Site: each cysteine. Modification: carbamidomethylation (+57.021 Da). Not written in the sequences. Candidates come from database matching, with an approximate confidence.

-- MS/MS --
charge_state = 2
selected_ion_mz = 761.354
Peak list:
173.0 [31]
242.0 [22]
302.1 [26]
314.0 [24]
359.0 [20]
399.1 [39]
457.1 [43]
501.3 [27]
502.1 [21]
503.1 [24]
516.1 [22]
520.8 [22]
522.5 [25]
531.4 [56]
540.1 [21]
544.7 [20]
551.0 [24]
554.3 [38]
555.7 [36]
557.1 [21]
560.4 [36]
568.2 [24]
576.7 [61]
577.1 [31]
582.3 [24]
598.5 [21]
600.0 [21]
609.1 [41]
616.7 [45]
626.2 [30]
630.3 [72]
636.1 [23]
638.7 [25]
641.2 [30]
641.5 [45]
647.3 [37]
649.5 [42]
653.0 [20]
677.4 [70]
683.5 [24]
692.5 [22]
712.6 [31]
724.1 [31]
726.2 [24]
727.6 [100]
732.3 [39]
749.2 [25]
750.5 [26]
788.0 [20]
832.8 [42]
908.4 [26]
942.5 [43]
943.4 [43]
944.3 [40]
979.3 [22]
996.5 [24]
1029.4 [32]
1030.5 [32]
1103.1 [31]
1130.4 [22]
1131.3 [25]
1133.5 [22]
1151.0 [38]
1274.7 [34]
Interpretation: TM(+15.99)EDSPIFQPGQR
Estimated probability: 0.90
Other possibilities: n/a
Modifications: oxidation on M2
Chemical formula: C64H100N18O23S
Calculated mass: 1520.6929 Da
Intensity explained: 9%
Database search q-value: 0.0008
Protein match: Multicopper oxidase, type 2 (Tery_5023, Q10UY9)
Precursor neutral mass: 1520.693 Da
Residues whose order the peaks leave open: T1-D4, P6-I7, F8-Q9, P10-R13
Annotation:
ion	m/z
y4	457.1
y5-NH3	568.2
y6	732.3
y8	942.5
y9	1029.4

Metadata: This one is from Trichodesmium erythraeum IMS101. Experimental condition: strain: IMS101. The peptides result from digestion with trypsin. Instrument used: Orbitrap Fusion. Fragment m/z values are accurate only to about 0.5.